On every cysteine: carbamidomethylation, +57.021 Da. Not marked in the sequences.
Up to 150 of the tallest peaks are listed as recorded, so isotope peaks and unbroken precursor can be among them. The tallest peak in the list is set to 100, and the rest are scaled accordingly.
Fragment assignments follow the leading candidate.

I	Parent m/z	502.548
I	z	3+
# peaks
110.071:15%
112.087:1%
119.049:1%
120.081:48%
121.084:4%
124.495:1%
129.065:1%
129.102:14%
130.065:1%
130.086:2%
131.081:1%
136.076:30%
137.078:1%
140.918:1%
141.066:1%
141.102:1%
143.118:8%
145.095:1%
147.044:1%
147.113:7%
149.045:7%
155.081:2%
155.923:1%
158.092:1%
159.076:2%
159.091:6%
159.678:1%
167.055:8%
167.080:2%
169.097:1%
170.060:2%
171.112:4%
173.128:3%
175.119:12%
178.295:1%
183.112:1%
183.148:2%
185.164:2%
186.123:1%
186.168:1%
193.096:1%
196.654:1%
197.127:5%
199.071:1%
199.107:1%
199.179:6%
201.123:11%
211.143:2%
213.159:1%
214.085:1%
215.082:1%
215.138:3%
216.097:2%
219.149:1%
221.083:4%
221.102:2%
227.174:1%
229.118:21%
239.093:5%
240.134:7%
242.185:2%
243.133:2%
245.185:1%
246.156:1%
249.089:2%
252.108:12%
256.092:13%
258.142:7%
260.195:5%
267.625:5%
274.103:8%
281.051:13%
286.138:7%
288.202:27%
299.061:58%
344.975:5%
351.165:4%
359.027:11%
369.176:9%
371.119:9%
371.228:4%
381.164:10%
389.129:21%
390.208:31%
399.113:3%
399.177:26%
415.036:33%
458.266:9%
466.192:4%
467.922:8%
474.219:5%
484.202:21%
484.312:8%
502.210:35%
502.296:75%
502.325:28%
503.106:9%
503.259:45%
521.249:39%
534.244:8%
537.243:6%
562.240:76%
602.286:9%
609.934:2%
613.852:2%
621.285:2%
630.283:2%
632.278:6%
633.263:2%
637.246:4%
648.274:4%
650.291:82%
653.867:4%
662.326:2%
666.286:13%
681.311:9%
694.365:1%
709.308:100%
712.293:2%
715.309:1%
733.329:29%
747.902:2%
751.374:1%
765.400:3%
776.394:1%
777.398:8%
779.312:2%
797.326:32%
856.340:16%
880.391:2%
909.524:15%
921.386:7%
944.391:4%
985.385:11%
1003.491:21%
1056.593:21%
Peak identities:
110.071 → H immonium
112.087 → R-NH3 immonium
120.081 → F immonium
121.084 → F immonium 13C
136.076 → Y immonium
137.078 → Y immonium 13C
158.092 → y1-NH3+
175.119 → y1+
216.097 → int. NT
252.108 → b2+
381.164 → b3-H2O+
390.208 → y3+
399.177 → b3+
521.249 → y4+
534.244 → a4+
562.240 → b4+
632.278 → y5-H2O+
633.263 → y5-NH3+
650.291 → y5+
681.311 → a5+
709.308 → b5+
733.329 → y6-CH4SO+
779.312 → y6-H2O+
797.326 → y6+
856.340 → b6+
880.391 → y7-CH4SO+
921.386 → b7-CH4SO+
944.391 → y7+
985.385 → b7+
Leading candidate: HNFYFM[Oxidation]EMNTR 99%
PTMs: oxidation on M6
Formula: C66H92N18O19S2
Theoretical neutral mass: 1504.6228 Da
Explained intensity: 44%
Cleavages seen: 8 of 10
Protein match: Methylcrotonoyl-CoA carboxylase subunit alpha, mitochondrial (Mccc1, Q99MR8)
Species: Mus musculus
Measured neutral mass: 1504.622 Da

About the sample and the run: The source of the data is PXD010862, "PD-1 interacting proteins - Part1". Sample: Mus musculus. Short-term expanded CD4+ T cells were lysed in n-dodecyl-β-maltoside buffer. Affinity purification was on Strep-Tactin beads with D-biotin elution, then tryptic digestion. Analysis was on an Orbitrap Fusion Lumos using DDA HCD for the spectral library and SWATH-MS for quantification. Sample conditions: material: CD4+ effector T cells; extract: Strep-Tactin affinity purification of PD-1 complexes. Protease used: trypsin. Acquisition instrument: Orbitrap Fusion Lumos. Fragment m/z values are singly charged equivalents where a charge could be assigned, and as recorded otherwise.